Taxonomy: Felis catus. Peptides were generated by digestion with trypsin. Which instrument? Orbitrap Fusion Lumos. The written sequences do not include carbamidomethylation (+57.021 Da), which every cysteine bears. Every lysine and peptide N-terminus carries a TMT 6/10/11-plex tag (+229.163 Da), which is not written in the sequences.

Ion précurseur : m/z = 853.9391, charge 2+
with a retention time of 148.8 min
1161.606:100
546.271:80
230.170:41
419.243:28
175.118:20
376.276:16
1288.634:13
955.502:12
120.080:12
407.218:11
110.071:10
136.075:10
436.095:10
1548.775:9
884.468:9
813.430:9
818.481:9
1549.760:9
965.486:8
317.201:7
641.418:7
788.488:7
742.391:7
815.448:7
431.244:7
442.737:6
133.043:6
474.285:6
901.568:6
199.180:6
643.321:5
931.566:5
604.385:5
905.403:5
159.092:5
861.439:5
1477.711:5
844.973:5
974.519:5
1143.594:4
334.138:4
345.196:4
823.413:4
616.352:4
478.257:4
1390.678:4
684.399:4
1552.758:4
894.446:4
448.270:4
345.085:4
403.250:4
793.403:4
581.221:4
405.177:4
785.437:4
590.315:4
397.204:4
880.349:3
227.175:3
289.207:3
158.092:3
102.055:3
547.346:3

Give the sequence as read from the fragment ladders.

Charge 2+ and m/z 853.9391 put the neutral mass of the precursor at 1705.864 Da.

y ladder as read from the C-terminus, with water plus a proton (19.018) as the base:
y1 175.118: +156.100 = R
y3 419.243: +244.125 = a gap that could be F + P, or L/I + M
y(n) 823.413: +404.170 = unidentified residues
y(n) 894.446: +71.033 = A
y(n) 965.486: +71.040 = A
y(n) 1161.606: +196.120 = a gap that could be P + V
y(n) 1390.678: +229.072 = a gap that could be D + N
Between the last y ion and the whole peptide (MH+): 316.19 = S with the terminal +229.16

b-ion ladder, read starting at the N-terminus, from a single proton (1.007):
b1 317.201: +316.194 = S with the terminal +229.16
b2 431.244: +114.043 = N
b3 546.271: +115.027 = D
b4 643.321: +97.050 = P
b5 742.391: +99.070 = V
b6 813.430: +71.039 = A
b7 884.468: +71.038 = A
b8 955.502: +71.034 = A
b(n) 1288.634: +333.132 = a gap that could be F + W, or M(+15.99) + W
Subtracting water and the last b ion from MH+: 400.23 = unidentified residues

These singly charged ions give only part of the sequence: SNDPVAAA<gap 333.132><gap 244.125>R.

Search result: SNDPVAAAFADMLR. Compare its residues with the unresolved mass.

333.132 = FAD (calculated 333.132)
244.125 = ML (calculated 244.125)
Whole peptide: calculated 1705.866 Da, measured 1705.864.

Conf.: 99%
Peak identities: 1161.606 (y11) | 546.271 (b3) | 230.170 (intact tag) | 419.243 (y3) | 175.118 (y1) | 1288.634 (b11) | 955.502 (b8) | 120.080 (imm F) | 884.468 (b7) | 813.430 (b6) | 965.486 (y9) | 317.201 (b1) | 742.391 (b5) | 431.244 (b2) | 643.321 (b4) | 1143.594 (y11-H2O) | 334.138 (internal-FAD) | 823.413 (y7) | 1390.678 (y13) | 894.446 (y8) | 403.250 (a2) | 405.177 (internal-AFAD) | 785.437 (a6) | 289.207 (a1) | 158.092 (y1-NH3)